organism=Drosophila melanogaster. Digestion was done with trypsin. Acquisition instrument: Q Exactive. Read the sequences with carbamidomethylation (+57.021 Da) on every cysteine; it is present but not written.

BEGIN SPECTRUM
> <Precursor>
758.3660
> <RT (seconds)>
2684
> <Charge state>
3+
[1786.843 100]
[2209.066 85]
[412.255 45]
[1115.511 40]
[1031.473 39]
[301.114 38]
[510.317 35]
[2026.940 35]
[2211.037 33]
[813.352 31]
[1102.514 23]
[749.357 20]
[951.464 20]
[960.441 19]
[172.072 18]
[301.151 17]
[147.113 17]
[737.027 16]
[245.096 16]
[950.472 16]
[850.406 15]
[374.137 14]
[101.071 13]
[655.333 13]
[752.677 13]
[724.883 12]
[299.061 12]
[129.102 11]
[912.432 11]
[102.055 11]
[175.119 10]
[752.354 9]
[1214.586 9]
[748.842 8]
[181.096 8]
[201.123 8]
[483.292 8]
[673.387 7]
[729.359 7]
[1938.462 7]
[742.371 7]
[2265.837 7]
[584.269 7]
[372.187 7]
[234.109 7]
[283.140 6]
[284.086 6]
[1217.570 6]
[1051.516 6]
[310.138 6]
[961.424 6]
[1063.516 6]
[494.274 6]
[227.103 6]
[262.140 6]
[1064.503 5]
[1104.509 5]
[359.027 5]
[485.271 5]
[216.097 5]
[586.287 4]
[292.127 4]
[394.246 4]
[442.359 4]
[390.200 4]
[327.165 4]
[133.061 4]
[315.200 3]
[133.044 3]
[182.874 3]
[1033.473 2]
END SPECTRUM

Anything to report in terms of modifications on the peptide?
Yes, this peptide has oxidation on M1.

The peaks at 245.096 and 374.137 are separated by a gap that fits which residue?
Here the gap is 129.041, a match for glutamate (E) with its residue mass of 129.043.

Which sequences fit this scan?
M[+15.9949]PEISNQCQQRPDVAIQDK
Reliability: very likely

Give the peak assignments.
101.071 -> Q immonium, 102.055 -> E immonium, 129.102 -> y1-H2O+, 133.044 -> C(cam) immonium, 147.113 -> y1+, 181.096 -> b2-CH4SO+, 245.096 -> b2+, 262.140 -> y2+, 310.138 -> b3-CH4SO+, 372.187 -> y3-H2O+, 374.137 -> b3+, 390.200 -> y3+, 485.271 -> y4-H2O+, 673.387 -> y6+, 729.359 -> y12++, 737.027 -> parent-CH4SO+++, 752.354 -> parent-H2O+++, 752.677 -> parent-NH3+++, 850.406 -> y14++, 950.472 -> y16++, 1063.516 -> y18++, 1786.843 -> y15+
Likely co-fragmented peptide: ATQLAASMSGDAPPAK, 2+, precursor 758.38. Ions: 301.151 -> b3+, 315.200 -> y3+, 412.255 -> y4+, 483.292 -> y5+, 742.371 -> y8+, 960.441 -> y10+, 1102.514 -> y12+